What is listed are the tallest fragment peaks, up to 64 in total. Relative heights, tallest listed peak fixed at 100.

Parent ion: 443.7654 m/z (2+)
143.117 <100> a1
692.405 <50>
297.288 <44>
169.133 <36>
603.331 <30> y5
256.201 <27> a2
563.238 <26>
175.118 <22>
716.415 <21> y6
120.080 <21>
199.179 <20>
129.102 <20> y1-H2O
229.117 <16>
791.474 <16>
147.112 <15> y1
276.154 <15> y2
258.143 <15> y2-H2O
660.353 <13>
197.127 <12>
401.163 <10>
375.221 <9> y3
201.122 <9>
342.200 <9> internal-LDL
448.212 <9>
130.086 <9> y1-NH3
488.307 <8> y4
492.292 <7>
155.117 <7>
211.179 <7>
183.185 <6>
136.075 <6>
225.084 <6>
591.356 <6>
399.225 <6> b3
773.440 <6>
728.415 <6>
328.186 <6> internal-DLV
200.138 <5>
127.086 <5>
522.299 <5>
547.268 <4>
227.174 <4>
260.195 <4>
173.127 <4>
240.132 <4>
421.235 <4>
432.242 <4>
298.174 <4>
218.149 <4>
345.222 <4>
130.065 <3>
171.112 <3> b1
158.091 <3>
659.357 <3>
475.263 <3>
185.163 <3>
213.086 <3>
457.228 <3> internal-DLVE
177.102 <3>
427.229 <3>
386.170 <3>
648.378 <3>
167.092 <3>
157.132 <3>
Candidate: [Carbamidomethyl]-LLDLVEK, favoured, 65%; or LLD[Carbamidomethyl]LVEK, outside chance, 10%
Positional isomers that this scan does not fully resolve.

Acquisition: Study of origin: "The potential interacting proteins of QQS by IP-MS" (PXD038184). In terms of species, the sample is from Arabidopsis thaliana. Proteins were cut into peptides with trypsin. The fragmentation method was HCD, and the measurements were made on LTQ.